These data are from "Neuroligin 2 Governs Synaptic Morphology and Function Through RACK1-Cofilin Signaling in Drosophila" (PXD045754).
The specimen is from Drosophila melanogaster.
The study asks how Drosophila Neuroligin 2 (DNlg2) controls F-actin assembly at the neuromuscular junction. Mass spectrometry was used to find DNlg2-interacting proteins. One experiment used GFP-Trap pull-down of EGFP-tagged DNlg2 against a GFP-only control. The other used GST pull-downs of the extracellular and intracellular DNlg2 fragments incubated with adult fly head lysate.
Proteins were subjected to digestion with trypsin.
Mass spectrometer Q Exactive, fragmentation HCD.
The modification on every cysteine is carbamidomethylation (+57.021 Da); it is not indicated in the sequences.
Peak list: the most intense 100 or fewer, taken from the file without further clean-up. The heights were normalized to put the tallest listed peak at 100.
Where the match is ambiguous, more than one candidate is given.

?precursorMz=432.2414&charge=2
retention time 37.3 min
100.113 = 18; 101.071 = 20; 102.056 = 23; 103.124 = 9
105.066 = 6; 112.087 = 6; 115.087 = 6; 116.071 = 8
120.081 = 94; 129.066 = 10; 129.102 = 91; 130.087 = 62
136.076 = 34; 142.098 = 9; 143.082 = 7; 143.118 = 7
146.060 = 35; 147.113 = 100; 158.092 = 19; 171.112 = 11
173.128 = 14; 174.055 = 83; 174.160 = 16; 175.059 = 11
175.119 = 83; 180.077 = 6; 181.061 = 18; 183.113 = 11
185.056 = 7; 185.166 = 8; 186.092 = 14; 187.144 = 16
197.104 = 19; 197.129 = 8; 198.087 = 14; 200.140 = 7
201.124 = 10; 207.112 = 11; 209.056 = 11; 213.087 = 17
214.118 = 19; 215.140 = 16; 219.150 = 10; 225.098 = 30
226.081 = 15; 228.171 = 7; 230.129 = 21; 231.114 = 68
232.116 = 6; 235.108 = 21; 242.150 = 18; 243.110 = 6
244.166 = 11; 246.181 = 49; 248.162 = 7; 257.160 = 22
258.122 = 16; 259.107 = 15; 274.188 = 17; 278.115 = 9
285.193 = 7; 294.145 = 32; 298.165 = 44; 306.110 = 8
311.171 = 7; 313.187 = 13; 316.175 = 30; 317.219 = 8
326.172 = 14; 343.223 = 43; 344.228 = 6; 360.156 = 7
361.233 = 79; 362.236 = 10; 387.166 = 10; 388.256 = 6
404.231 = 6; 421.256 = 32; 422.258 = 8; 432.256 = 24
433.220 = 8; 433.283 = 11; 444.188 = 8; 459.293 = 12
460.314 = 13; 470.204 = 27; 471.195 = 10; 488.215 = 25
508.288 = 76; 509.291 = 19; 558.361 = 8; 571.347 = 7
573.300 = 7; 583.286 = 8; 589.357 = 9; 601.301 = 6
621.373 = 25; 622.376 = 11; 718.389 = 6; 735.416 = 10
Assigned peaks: {"120.08": "F immonium", "175.12": "y1", "508.29": "y4", "421.26": "y3", "225.10": "b2-H2O", "621.37": "y5", "257.16": "y2-NH3", "101.07": "a1", "158.09": "y1-NH3", "509.29": "y4+i", "274.19": "y2", "226.08": "b2-NH3", "622.38": "y5+i", "735.42": "y6", "422.26": "y3+i", "718.39": "y6-NH3", "404.23": "y3-NH3", "243.11": "b2", "112.09": "R-NH3 immonium"}
Interpretation: QNISFVR (0.99)
Mods: none
Chemical formula: C38H62N12O11
Monoisotopic mass: 862.4661 Da
Precursor error: +2.5 ppm
Share of listed intensity explained: 25%
Backbone bonds with an ion: 6 of 6
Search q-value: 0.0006
Species: Drosophila melanogaster
Residues the ladder does not order: none